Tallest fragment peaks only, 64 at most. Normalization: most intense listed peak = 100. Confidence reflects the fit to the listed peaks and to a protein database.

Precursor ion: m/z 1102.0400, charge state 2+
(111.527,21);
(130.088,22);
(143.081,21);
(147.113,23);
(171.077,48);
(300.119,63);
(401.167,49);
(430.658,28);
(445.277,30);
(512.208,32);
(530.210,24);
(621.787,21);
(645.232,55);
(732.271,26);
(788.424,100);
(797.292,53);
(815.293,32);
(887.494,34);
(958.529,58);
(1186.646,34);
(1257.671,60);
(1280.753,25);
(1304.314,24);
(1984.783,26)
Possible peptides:
* [+26.0157]-SGETEDSTIADIAVGTNAGQIK	highly likely
PTMs: an acetaldehyde adduct on the N-terminus; Calculated mass: 2202.0652 Da; Precursor mass error: +0.1 ppm; Share of listed intensity explained: 75%; Measured neutral mass: 2202.065 Da; Residues whose order the peaks leave open: S1-G2, T8-I9, D11-I12, G15-A18, G19-I21
Fragment assignments: [(147.113, "y1"), (445.277, "y4"), (788.424, "y8"), (887.494, "y9"), (958.529, "y10"), (1186.646, "y12"), (1257.671, "y13"), (171.077, "b2"), (300.119, "b3"), (401.167, "b4"), (530.210, "b5"), (645.232, "b6"), (732.271, "b7"), (130.088, "y1-NH3"), (815.293, "b8-H2O"), (143.081, "a2")]

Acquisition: The specimen is from Cupriavidus necator H16. Sample conditions: strain: Re2058/pCB113 (derived from H16); material: promoter pull-down eluate from crude protein extract; medium: mineral salts medium with canola oil and urea; treatment: promoter DNA pull-down. Proteolysis: trypsin. Source instrument: Q Exactive HF. Fragment m/z values are singly charged equivalents where a charge could be assigned, and as recorded otherwise.